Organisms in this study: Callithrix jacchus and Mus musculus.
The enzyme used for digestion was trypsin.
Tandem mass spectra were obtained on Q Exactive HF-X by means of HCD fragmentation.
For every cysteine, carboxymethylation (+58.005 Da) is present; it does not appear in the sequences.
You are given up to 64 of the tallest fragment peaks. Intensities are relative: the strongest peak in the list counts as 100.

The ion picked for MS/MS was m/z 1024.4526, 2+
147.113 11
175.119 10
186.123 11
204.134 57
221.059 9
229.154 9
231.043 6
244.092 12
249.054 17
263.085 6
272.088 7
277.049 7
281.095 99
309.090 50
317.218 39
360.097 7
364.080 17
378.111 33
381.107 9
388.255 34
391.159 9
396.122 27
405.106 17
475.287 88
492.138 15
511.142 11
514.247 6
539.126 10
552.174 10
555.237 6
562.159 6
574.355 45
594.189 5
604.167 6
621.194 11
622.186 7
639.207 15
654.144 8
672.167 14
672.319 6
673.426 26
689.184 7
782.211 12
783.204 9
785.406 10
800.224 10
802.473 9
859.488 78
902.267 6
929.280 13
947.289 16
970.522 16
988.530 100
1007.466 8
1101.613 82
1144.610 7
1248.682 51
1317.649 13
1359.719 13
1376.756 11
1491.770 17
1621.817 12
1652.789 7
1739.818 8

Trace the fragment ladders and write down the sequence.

Neutral precursor mass: 2046.891 Da, from m/z 1024.4526 at charge 2+.

y ladder (C-terminus first), start = water + proton (19.018):
y1 147.113: +128.095 = K
y2 204.134: +57.021 = G
y3 317.218: +113.084 = L/I
y4 388.255: +71.037 = A
y5 475.287: +87.032 = S
y6 574.355: +99.068 = V
y7 673.426: +99.071 = V
y8 802.473: +129.047 = E
y9 859.488: +57.015 = G
y10 988.530: +129.042 = E
y11 1101.613: +113.083 = L/I
y12 1248.682: +147.069 = F
y14 1491.770: +243.088 = a gap consistent with D + Q, or E + N, or G + W
y15 1652.789: +161.019 = C(+58.01)
y16 1739.818: +87.029 = S
From the last y ion to the intact peptide (MH+): 308.08 = a gap consistent with C(+58.01) + F

b series, read from the N-terminus, starting from a proton (1.007):
b2 309.090: +308.083 = a gap consistent with C(+58.01) + F
b3 396.122: +87.032 = S
b5 672.167: +276.045 = a gap consistent with C(+58.01) + D
b6 800.224: +128.057 = Q
b7 947.289: +147.065 = F

b 672.167 plus y 1491.770 differs from the neutral mass plus two protons by 115.03 = D

Partial sequence: {308.083}SCDQFLEGEVVSALGK. Each L may be isoleucine.

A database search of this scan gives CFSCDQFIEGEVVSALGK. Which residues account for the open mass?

308.083: C[Carboxymethyl]F, 308.083 by calculation
The peptide's calculated mass is 2046.891 Da.

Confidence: 99%
Peak labels: 147.11 [y1], 204.13 [y2], 317.22 [y3], 388.26 [y4], 475.29 [y5], 574.36 [y6], 673.43 [y7], 802.47 [y8], 859.49 [y9], 988.53 [y10], 1101.61 [y11], 1248.68 [y12], 1491.77 [y14], 1652.79 [y15], 1739.82 [y16], 309.09 [b2], 396.12 [b3], 672.17 [b5], 800.22 [b6], 947.29 [b7], 186.12 [y2-H2O], 970.52 [y10-H2O], 1359.72 [y13-NH3], 378.11 [b3-H2O], 539.13 [b4-H2O], 782.21 [b6-H2O], 929.28 [b7-H2O], 281.10 [a2], 221.06 [internal SC-CO], 231.04 [internal SC-H2O], 244.09 [internal DQ], 249.05 [internal SC], 277.05 [internal CD], 364.08 [internal SCD], 391.16 [internal DQF], 405.11 [internal CDQ], 492.14 [internal SCDQ], 552.17 [internal CDQF]